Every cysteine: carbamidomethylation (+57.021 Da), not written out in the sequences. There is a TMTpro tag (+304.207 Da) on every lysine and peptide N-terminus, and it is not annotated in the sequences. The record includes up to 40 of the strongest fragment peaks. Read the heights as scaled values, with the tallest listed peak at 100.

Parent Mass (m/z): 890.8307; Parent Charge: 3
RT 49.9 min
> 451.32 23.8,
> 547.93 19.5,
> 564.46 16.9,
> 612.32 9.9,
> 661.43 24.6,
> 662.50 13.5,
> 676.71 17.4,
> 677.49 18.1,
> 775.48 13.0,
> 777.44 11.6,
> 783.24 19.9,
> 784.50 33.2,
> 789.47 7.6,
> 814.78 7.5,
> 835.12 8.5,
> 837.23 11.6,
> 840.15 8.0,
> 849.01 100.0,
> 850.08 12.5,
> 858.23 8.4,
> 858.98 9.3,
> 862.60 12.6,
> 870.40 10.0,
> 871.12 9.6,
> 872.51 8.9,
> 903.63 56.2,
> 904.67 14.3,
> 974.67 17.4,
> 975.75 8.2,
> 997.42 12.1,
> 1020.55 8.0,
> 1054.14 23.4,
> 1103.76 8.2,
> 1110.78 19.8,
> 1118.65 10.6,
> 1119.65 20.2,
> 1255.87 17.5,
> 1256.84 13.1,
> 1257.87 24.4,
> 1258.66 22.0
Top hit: KNQDEESQEAPELLK 99%
PTMs: only the fixed ones
Theoretical neutral mass: 2669.4694 Da
Bond coverage: 8 of 14
Source protein: ATP-binding cassette sub-family F member 1 (ABCF1, Q8NE71)
Location: 589-603
Organism: Homo sapiens
Precursor neutral mass: 2669.470 Da
Residues the ladder does not order: K1-D4, E6-Q8, P11-E12
Marked peaks: 451.32 (y1), 547.93 (b4++), 564.46 (y2), 612.32 (b5++), 677.49 (y3), 775.48 (b8-H2O++), 784.50 (b8++), 840.15 (b9-H2O++), 849.01 (b9++), 903.63 (y5), 904.67 (y5 iso1), 974.67 (y6), 975.75 (y6 iso1), 997.42 (b12++), 1054.14 (b13++), 1103.76 (y7), 1110.78 (b14++)

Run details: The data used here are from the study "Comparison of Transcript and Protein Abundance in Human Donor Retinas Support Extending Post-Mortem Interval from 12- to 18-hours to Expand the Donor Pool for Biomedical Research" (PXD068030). The material is from Homo sapiens. Sample details: material: retina (macular punch inferior to fovea); mixed in multiplex: post-mortem interval 12 h and 18 h, 7 donors; fraction: high pH fraction 26% acetonitrile. Proteins were proteolysed with trypsin. Fragmentation by CID; spectra measured on Orbitrap Eclipse. Fragments were measured at unit resolution, so match them within 0.5 m/z.